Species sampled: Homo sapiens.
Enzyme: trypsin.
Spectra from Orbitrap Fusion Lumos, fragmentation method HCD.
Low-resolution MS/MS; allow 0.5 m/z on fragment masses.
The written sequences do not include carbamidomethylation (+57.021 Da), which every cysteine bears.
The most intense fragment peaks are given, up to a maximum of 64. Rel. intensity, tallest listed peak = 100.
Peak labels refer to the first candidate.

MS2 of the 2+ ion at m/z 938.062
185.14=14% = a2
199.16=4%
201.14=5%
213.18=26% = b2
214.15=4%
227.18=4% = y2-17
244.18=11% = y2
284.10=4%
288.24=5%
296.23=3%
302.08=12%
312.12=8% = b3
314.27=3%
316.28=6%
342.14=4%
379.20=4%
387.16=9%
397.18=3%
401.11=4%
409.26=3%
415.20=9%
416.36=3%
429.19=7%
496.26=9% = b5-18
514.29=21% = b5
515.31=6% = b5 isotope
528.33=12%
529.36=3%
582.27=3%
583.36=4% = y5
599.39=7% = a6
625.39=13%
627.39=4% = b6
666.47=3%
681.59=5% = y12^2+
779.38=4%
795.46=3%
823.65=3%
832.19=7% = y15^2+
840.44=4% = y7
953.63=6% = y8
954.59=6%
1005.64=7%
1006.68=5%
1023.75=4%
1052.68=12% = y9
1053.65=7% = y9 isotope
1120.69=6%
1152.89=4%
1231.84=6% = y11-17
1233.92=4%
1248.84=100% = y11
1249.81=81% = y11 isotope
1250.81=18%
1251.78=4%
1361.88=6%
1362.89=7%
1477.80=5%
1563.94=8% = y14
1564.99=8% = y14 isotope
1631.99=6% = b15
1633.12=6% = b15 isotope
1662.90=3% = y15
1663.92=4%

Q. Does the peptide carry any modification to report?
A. No, nothing to report.

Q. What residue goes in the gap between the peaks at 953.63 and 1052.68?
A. The gap comes to 99.05. The residue that fits is valine (V), residue mass 99.07.

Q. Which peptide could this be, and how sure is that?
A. LVVSDIPVVLTRPLEPK
Chance of being right: 90%